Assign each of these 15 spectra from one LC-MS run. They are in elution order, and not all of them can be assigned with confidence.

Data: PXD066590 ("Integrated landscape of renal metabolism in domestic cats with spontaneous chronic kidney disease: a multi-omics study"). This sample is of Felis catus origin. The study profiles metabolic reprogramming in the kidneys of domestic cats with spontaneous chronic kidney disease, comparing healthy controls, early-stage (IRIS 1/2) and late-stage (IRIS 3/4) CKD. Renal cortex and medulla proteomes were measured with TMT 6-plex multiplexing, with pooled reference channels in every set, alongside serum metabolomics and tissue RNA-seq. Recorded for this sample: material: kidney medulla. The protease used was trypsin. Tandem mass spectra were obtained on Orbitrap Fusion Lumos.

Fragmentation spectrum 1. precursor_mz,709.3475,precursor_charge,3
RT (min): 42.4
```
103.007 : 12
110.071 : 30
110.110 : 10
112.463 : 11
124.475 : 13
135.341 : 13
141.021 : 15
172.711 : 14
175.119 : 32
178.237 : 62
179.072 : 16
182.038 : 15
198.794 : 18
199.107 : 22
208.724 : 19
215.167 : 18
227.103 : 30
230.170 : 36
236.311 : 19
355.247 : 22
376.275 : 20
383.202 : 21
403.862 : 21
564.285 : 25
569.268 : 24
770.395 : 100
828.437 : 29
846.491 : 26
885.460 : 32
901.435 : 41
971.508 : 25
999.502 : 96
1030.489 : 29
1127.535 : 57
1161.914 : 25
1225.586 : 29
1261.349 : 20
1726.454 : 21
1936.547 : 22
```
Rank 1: RVVIAC(cam)EGNPEMPVHFDR
Match probability: 90%
Modified residues: carbamidomethylation on C6; Matched intensity: 52%; Bonds covered: 8 of 17; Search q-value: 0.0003; Neutral mass: 2125.021 Da; Residues whose order the peaks leave open: R1-V3, I4-E7, P13-D17
Annotation:
- imm. H, 110.071
- y1, 175.119
- internal-PE-28, 199.107
- internal-PE, 227.103
- b3, 355.247
- y6, 770.395
- b7, 828.437
- b8, 885.460
- y7, 901.435
- a9, 971.508
- b9, 999.502
- y8, 1030.489
- y9, 1127.535
- b11, 1225.586

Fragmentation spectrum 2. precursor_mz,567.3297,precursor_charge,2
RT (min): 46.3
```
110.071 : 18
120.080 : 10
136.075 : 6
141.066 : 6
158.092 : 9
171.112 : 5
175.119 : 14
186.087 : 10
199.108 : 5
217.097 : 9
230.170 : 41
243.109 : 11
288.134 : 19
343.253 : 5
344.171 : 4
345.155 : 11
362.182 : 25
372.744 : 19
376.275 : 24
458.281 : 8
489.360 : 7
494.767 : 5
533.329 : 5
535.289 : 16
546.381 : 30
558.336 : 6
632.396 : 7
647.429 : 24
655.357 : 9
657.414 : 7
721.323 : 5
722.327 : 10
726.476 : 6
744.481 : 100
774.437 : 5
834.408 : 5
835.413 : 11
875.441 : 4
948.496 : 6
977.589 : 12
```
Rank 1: GGAGFPTGLK(tmt)
Match probability: 99%
Modified residues: a TMT 6/10/11-plex tag on K10; Matched intensity: 56%; Bonds covered: 7 of 9; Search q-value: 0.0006; Neutral mass: 1132.645 Da; Residues whose order the peaks leave open: G1-A3
Annotation:
- imm. F, 120.080
- a3, 158.092
- internal-GL, 171.112
- b3, 186.087
- internal-PT, 199.108
- intact tag, 230.170
- b4, 243.109
- y5^2, 372.744
- y1, 376.275
- y2, 489.360
- y3, 546.381
- y4, 647.429
- y5-18, 726.476
- y5, 744.481

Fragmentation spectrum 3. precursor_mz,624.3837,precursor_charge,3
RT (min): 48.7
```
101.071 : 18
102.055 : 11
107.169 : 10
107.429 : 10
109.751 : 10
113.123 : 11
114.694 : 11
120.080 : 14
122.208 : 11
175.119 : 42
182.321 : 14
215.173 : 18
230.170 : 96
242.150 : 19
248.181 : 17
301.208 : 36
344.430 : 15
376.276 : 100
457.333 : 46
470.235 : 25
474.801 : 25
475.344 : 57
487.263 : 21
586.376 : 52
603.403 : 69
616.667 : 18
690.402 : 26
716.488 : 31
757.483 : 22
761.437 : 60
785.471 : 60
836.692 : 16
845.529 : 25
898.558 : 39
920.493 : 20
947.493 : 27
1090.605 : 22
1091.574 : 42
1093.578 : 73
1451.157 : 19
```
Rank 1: K(tmt)VEAQLQELQVK(tmt)
Match probability: 99%
Modified residues: a TMT 6/10/11-plex tag on K1 and a TMT 6/10/11-plex tag on K12; Matched intensity: 50%; Bonds covered: 9 of 11; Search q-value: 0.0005; Neutral mass: 1870.129 Da; Residues whose order the peaks leave open: K1-V2, A4-Q5
Annotation:
- imm. Q, 101.071
- imm. E, 102.055
- intact tag, 230.170
- internal-QL, 242.150
- y1, 376.276
- b2, 457.333
- y2, 475.344
- b3, 586.376
- y3, 603.403
- y4, 716.488
- b5, 785.471
- y5, 845.529
- b6, 898.558

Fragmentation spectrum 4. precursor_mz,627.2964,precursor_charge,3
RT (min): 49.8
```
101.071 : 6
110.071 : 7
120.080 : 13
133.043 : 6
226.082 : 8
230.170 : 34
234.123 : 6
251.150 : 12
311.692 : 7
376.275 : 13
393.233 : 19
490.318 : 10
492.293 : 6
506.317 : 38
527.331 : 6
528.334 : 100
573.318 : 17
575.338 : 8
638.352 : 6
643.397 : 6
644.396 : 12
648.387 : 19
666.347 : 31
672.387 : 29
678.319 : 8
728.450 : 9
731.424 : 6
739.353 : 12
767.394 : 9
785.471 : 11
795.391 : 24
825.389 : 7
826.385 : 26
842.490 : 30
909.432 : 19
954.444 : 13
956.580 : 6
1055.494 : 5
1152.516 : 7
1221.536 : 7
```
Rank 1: LHPTDNFTQSSC(cam)FGLR
Match probability: 90%
Modified residues: carbamidomethylation on C12; Matched intensity: 20%; Bonds covered: 7 of 15; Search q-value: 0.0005; Neutral mass: 1878.867 Da; Residues whose order the peaks leave open: L1-H2, P3-N6, S11-C12, F13-R16
Annotation:
- imm. Q, 101.071
- imm. H, 110.071
- imm. F, 120.080
- imm. C(cam), 133.043
- b2, 251.150
- y4, 492.293
- b6, 678.319
- y6, 739.353
- b7, 825.389
- y7, 826.385
- y8, 954.444
- y9, 1055.494

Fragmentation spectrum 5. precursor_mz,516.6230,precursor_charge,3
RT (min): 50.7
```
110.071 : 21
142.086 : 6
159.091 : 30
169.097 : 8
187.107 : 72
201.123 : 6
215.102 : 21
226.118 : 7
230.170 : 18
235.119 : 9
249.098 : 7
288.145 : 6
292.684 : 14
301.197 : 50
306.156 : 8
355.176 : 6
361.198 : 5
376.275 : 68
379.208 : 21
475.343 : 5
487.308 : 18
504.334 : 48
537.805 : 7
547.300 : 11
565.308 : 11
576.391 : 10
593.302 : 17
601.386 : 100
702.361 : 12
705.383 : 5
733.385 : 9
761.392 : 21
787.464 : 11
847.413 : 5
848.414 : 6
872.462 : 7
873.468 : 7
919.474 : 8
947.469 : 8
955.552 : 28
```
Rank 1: DVLQHPAWPQK(tmt)
Match probability: 99%
Modified residues: a TMT 6/10/11-plex tag on K11; Matched intensity: 84%; Bonds covered: 6 of 10; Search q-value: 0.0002; Neutral mass: 1546.847 Da; Residues whose order the peaks leave open: D1-V2, L3-H5, P6-A7
Annotation:
- imm. H, 110.071
- imm. W, 159.091
- internal-PA, 169.097
- a2, 187.107
- b2, 215.102
- internal-PQ, 226.118
- intact tag, 230.170
- internal-HP, 235.119
- y3-17^2, 292.684
- y3^2, 301.197
- internal-HPA, 306.156
- internal-PAW, 355.176
- y1, 376.275
- internal-LQH, 379.208
- y2-17, 487.308
- y2, 504.334
- a5, 565.308
- b5, 593.302
- y3, 601.386
- b7, 761.392
- y4, 787.464
- a8, 919.474
- b8, 947.469
- y6, 955.552

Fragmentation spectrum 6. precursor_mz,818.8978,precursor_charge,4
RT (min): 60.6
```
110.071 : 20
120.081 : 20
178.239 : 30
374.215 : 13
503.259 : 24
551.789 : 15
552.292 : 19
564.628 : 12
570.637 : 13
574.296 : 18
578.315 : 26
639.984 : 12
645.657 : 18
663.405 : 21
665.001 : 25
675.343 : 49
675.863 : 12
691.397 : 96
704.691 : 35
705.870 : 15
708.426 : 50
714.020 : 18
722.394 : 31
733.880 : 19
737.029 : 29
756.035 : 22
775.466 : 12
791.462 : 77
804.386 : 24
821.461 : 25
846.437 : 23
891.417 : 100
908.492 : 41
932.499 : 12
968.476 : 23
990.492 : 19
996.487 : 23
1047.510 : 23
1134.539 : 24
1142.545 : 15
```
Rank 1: (tmt)-SYIEVSHGLGHGPQQN(deam)GFSGVSETAEAQR
Match probability: 80%
Lower-ranked matches: (tmt)-SYIEVSHGLGHGPQQ(deam)NGFSGVSETAEAQR, 5%
Neutral mass: 3271.562 Da
Annotation (first sequence):
- imm. H, 110.071
- imm. F, 120.081
- y3, 374.215
- y4, 503.259
- b8^2, 551.789
- b8^2 M+1, 552.292
- b14^3, 564.628
- y5, 574.296
- b16^3, 645.657
- y6, 675.343
- b4, 722.394
- b12^2, 733.880
- y7, 804.386
- b5, 821.461
- b14^2, 846.437
- y8, 891.417
- b6, 908.492
- y9, 990.492
- b17^2, 996.487
- y10, 1047.510
- y11, 1134.539

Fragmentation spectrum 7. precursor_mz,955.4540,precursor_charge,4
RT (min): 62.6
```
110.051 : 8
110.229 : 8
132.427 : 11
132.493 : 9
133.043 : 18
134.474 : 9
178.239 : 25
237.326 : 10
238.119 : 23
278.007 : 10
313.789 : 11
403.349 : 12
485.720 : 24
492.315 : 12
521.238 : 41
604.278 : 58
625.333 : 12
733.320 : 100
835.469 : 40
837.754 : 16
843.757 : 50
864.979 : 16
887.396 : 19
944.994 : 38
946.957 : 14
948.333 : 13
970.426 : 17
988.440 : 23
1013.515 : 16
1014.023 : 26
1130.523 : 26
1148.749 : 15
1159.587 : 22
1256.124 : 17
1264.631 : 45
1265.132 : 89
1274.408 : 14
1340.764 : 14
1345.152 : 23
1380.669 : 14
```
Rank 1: (tmt)-DGSDEPGTAAC(cam)PNGSFHC(cam)TNTGYK(tmt)PLYISSR via the M+1 peak
Match probability: 80%
Lower-ranked matches: (tmt)-DGSDEPGTAAC(cam)PN(deam)GSFHC(cam)TNTGYK(tmt)PLYISSR, 10%
Either deamidation, or the instrument picked a heavier isotope.
Neutral mass: 3817.787 Da (M+1 peak)
Annotation (first sequence):
- imm. C(cam), 133.043
- b4, 604.278
- y5, 625.333
- b5, 733.320
- y7, 835.469
- y13^2, 864.979
- b7, 887.396
- y14^2, 944.994
- b8-18, 970.426
- b8, 988.440
- y15^2, 1013.515
- y15^2 M+1, 1014.023
- b10, 1130.523
- y20-17^2, 1256.124
- y20^2, 1264.631
- y20^2 M+1, 1265.132

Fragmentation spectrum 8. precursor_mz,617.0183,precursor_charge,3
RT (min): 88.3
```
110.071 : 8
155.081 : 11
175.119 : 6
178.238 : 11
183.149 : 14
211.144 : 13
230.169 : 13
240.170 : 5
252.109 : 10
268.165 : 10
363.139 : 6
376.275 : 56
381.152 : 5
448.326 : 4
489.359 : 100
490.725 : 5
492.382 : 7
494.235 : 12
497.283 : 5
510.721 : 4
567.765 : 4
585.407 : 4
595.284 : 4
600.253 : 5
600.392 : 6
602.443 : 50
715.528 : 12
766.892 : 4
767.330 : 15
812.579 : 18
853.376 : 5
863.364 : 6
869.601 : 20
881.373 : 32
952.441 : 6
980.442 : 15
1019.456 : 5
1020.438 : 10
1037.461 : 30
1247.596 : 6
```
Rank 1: HNELTGDNVGPLILK(tmt)
Match probability: 99%
Modified residues: a TMT 6/10/11-plex tag on K15; Matched intensity: 90%; Bonds covered: 12 of 14; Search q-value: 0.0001; Neutral mass: 1848.033 Da; Residues whose order the peaks leave open: H1-N2, G6-D7
Annotation:
- imm. H, 110.071
- internal-GP, 155.081
- internal-PL-28, 183.149
- internal-PL, 211.144
- intact tag, 230.169
- b2, 252.109
- internal-GPL, 268.165
- b3-18, 363.139
- y1, 376.275
- b3, 381.152
- y2, 489.359
- b9^2, 490.725
- b4, 494.235
- b10-17^2, 510.721
- b11^2, 567.765
- b5, 595.284
- y3, 602.443
- y4, 715.528
- b7, 767.330
- y5, 812.579
- a8, 853.376
- b8-18, 863.364
- y6, 869.601
- b8, 881.373
- a9, 952.441
- b9, 980.442
- b10-18, 1019.456
- b10-17, 1020.438
- b10, 1037.461
- b12, 1247.596

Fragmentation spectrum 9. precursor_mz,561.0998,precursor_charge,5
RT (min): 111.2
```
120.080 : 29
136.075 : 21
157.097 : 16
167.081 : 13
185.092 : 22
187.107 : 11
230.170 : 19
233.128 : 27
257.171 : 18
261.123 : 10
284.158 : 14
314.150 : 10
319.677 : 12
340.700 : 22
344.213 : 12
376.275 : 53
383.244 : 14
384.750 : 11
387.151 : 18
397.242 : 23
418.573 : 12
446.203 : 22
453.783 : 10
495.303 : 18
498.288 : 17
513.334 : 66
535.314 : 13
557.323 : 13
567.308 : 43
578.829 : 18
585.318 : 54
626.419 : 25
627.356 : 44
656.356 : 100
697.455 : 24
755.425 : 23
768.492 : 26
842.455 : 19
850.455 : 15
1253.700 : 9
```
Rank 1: (tmt)-GGPGSAVSPYPSFNPSSDVAALHK(tmt) via the M+1 peak
Match probability: 98%
Modified residues: a TMT 6/10/11-plex tag on the N-terminus and a TMT 6/10/11-plex tag on K24; Matched intensity: 87%; Bonds covered: 14 of 23; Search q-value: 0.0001; Neutral mass: 2800.463 Da (M+1 peak); Residues whose order the peaks leave open: G1-G2, P3-G4, P9-N14, S17-V19
Annotation:
- imm. F, 120.080
- imm. Y, 136.075
- internal-SP-28, 157.097
- internal-SP-18, 167.081
- internal-SP, 185.092
- internal-VS, 187.107
- intact tag, 230.170
- internal-PY-28, 233.128
- y2^2, 257.171
- internal-PY, 261.123
- internal-VSP, 284.158
- b2, 344.213
- y1, 376.275
- y5^2, 384.750
- internal-PSSD, 387.151
- y10^3, 418.573
- internal-PSFN, 446.203
- b4, 498.288
- y2, 513.334
- y8^2, 535.314
- a5, 557.323
- b5-18, 567.308
- y9^2, 578.829
- b5, 585.318
- y3, 626.419
- y10^2, 627.356
- b6, 656.356
- y4, 697.455
- b7, 755.425
- y5, 768.492
- b8, 842.455
- y10, 1253.700

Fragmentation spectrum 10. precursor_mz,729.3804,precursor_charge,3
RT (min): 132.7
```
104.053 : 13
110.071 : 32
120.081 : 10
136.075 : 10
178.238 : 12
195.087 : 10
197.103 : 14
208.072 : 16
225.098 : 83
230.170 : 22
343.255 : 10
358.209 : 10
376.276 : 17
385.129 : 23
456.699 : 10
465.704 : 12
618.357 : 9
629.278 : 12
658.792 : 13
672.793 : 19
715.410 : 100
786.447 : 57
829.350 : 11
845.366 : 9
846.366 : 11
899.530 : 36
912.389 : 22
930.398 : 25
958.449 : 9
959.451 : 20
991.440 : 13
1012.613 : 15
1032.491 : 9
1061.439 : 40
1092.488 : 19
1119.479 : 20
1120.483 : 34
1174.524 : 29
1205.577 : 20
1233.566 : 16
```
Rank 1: VPTGC(cam)GEQTMILLAPTLAASR
Match probability: 90%
Modified residues: carbamidomethylation on C5; Matched intensity: 42%; Bonds covered: 8 of 20; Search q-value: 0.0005; Neutral mass: 2185.119 Da; Residues whose order the peaks leave open: V1-Q8, T16-R21
Annotation:
- imm. M, 104.053
- y7^2, 358.209
- y6, 618.357
- y7, 715.410
- y8, 786.447
- b8, 829.350
- y9, 899.530
- b9-18, 912.389
- b9, 930.398
- y10, 1012.613
- b10, 1061.439
- b11, 1174.524

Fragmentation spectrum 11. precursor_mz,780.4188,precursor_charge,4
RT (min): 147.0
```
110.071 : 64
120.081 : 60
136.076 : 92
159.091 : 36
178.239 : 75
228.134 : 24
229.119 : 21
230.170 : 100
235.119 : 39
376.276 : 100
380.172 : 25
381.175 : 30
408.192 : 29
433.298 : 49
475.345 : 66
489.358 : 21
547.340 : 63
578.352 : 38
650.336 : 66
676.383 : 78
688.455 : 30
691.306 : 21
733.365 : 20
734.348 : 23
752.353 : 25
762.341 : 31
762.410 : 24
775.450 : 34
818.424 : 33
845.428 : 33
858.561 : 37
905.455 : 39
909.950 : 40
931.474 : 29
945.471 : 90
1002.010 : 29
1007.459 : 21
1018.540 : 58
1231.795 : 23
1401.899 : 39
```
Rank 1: SGFEPASLK(tmt)EEVGEEAIVELVENGK(tmt)
Match probability: 90%
Modified residues: a TMT 6/10/11-plex tag on K9 and a TMT 6/10/11-plex tag on K25; Matched intensity: 39%; Bonds covered: 9 of 24; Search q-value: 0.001; Neutral mass: 3117.646 Da; Residues whose order the peaks leave open: S1-E14, V18-L20
Annotation:
- imm. F, 120.081
- intact tag, 230.170
- y1, 376.276
- y2, 433.298
- y3, 547.340
- y4, 676.383
- y5, 775.450
- b14^2, 845.428
- b15^2, 909.950
- b16^2, 945.471
- b17^2, 1002.010

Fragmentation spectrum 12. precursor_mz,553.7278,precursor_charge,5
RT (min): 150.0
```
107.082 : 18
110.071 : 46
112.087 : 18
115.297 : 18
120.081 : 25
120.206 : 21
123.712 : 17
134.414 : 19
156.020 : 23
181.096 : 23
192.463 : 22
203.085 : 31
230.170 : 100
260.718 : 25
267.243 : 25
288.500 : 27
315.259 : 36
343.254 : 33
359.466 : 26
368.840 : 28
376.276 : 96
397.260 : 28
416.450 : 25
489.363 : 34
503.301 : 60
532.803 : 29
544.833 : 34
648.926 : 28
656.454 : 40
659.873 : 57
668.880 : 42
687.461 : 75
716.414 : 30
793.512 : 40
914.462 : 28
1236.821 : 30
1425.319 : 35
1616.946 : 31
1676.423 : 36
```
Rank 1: (tmt)-SILLHPDPFSIENGLLTPTLK(tmt) via the M+1 peak
Match probability: 90%
Modified residues: a TMT 6/10/11-plex tag on the N-terminus and a TMT 6/10/11-plex tag on K21; Matched intensity: 49%; Bonds covered: 7 of 20; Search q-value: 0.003; Neutral mass: 2763.603 Da (M+1 peak); Residues whose order the peaks leave open: S1-L4, P6-D7, P8-S10, I11-T17, P18-T19
Annotation:
- imm. H, 110.071
- imm. F, 120.081
- intact tag, 230.170
- y1, 376.276
- b5^2, 397.260
- y2, 489.363
- b7^2, 503.301
- b4, 656.454
- b10-18^2, 659.873
- b10^2, 668.880
- y4, 687.461
- b11-18^2, 716.414
- b5, 793.512

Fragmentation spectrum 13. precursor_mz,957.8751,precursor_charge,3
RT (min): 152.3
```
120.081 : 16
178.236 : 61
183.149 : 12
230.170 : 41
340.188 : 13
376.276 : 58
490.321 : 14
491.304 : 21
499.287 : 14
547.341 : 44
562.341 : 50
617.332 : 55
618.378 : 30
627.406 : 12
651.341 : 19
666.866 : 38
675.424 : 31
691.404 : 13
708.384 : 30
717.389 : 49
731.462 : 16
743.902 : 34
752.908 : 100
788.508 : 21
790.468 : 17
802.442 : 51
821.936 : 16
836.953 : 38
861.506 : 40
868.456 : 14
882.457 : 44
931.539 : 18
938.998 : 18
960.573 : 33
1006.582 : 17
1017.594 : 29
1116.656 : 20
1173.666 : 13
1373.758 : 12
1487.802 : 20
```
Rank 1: (tmt)-GINIYAVGVGEANPLELEAIAGNK(tmt) via the M+1 peak
Match probability: 99%
Modified residues: a TMT 6/10/11-plex tag on the N-terminus and a TMT 6/10/11-plex tag on K24; Matched intensity: 36%; Bonds covered: 15 of 23; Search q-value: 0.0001; Neutral mass: 2870.603 Da (M+1 peak); Residues whose order the peaks leave open: G1-I4, E11-A12, P14-L17, E18-A19
Annotation:
- intact tag, 230.170
- internal-PLE, 340.188
- y1, 376.276
- y2, 490.321
- y3, 547.341
- y4, 618.378
- b4, 627.406
- y5, 731.462
- b5, 790.468
- b6, 861.506
- y7, 931.539
- b7, 960.573
- b8, 1017.594
- b9, 1116.656
- b10, 1173.666
- b12, 1373.758
- b13, 1487.802

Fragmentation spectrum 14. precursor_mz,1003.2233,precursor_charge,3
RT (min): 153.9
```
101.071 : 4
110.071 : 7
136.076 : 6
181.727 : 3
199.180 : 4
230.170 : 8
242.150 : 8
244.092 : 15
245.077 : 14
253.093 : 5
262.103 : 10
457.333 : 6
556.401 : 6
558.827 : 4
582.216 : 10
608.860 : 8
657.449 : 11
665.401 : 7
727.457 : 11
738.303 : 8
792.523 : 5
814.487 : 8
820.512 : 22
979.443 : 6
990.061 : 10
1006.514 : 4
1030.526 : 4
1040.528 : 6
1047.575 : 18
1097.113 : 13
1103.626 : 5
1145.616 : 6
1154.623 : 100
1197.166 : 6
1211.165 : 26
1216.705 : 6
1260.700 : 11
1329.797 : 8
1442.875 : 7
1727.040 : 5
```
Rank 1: (tmt)-KVVTYPGELLLQGVHDDVDIVLLQD
Match probability: 60%
Lower-ranked matches: K(tmt)VVTYPGELLLQGVHDDVDIVLLQD, 40%
Same sequence; the site is what is uncertain.
Neutral mass: 3006.648 Da
Annotation (first sequence):
- imm. Q, 101.071
- imm. H, 110.071
- imm. Y, 136.076
- intact tag, 230.170
- internal-LQ, 242.150
- y2-18, 244.092
- y2-17, 245.077
- internal-HD, 253.093
- y2, 262.103
- b2, 457.333
- b3, 556.401
- b9^2, 608.860
- b4, 657.449
- b10^2, 665.401
- a5, 792.523
- b13^2, 814.487
- b5, 820.512
- b16^2, 990.061
- b17^2, 1047.575
- b18^2, 1097.113
- b8, 1103.626
- b19-18^2, 1145.616
- b19^2, 1154.623
- b20^2, 1211.165
- b9, 1216.705
- b21^2, 1260.700
- b10, 1329.797
- b11, 1442.875
- b14, 1727.040

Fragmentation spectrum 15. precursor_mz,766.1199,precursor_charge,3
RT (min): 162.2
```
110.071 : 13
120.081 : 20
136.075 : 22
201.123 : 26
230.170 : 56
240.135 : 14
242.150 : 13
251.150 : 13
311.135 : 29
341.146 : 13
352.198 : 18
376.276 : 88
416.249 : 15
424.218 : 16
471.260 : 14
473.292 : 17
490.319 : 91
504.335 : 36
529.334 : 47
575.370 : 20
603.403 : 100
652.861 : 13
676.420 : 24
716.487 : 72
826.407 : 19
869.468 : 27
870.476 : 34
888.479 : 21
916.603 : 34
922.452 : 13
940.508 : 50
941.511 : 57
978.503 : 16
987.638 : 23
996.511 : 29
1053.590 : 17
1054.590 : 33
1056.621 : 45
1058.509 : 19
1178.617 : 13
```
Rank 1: QAQLAAENLGISLASLLLNK(tmt)
Match probability: 90%
Modified residues: a TMT 6/10/11-plex tag on K20; Matched intensity: 52%; Bonds covered: 8 of 19; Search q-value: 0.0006; Neutral mass: 2295.338 Da; Residues whose order the peaks leave open: Q1-N8, L9-G10, I11-L13, S15-L16
Annotation:
- internal-IS, 201.123
- intact tag, 230.170
- internal-QL, 242.150
- b3-17, 311.135
- y1, 376.276
- b4-17, 424.218
- y2-17, 473.292
- y2, 490.319
- y3, 603.403
- y4, 716.487
- b8, 826.407
- y6, 916.603
- b10-18, 978.503
- y7, 987.638
- b10, 996.511
- b12-18, 1178.617